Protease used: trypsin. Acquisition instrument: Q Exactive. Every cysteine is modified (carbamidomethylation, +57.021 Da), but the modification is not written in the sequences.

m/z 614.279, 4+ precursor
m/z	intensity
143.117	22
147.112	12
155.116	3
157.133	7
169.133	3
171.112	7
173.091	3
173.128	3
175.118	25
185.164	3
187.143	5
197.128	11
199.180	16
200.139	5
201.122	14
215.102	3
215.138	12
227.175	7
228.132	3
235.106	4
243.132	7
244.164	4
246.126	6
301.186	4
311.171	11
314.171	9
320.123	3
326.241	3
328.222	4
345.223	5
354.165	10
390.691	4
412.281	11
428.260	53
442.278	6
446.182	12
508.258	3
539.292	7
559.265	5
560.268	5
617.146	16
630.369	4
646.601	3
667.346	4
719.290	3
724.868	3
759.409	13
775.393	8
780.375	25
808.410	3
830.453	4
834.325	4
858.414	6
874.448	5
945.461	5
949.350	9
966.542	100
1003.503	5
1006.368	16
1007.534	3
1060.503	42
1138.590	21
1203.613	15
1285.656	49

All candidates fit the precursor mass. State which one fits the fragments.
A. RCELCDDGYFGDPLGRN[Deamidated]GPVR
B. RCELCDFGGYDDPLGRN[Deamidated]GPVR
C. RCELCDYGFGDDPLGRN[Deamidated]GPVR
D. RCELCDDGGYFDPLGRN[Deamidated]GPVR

A fits best. Matching b and y ions: 12 for A, 7 for B, 7 for C and 10 for D.

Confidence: 0.95
Peak assignments:
143.117: LG-CO internal
169.133: PV-CO internal
171.112: LG internal
175.118: y1
197.128: PV internal
215.138: EL-CO internal
243.132: EL internal
320.123: FGD internal
428.260: y4
446.182: b3
539.292: PLGRN[Deamidated] internal
559.265: b4
719.290: b5
724.868: y13^2
834.325: b6
949.350: b7
966.542: y9
1006.368: b8
1138.590: y11
1285.656: y12